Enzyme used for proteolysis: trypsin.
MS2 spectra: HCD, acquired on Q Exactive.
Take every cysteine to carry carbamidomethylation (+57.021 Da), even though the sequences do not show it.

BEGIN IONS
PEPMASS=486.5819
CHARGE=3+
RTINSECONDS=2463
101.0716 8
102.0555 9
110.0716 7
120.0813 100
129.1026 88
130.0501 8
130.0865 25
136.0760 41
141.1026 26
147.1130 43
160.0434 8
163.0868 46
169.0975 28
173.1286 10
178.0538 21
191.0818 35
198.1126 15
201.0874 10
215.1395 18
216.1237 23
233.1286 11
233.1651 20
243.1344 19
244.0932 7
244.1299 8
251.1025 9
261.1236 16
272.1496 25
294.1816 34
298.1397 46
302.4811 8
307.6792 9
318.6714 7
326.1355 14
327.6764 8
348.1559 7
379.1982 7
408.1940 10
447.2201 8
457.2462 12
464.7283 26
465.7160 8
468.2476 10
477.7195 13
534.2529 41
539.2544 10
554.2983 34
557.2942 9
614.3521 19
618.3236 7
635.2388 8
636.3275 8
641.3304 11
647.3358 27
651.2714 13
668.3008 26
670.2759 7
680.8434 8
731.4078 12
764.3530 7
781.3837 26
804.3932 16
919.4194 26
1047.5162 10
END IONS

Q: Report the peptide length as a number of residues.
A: Length: 12 residues.

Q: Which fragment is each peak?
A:
147.1130 y1 +K
294.1816 y2 +F
457.2462 y3 +Y
554.2983 y4 +P
641.3304 y5 +S
804.3932 y6 +Y
919.4194 y7 +D
1047.5162 y8 +K
680.8434 y11^2 +AEI
169.0975 b2 +PA
298.1397 b3 +E
327.6764 b6^2 +IKD
129.1026 y1-H2O
130.0865 y1-NH3
318.6714 b6-H2O^2
141.1026 a2
348.1559 int. YSP
408.1940 int. PYF
102.0555 Imm-E
120.0813 Imm-F
136.0760 Imm-Y

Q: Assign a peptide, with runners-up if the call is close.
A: PAEIKDYSPYFK
ID confidence: high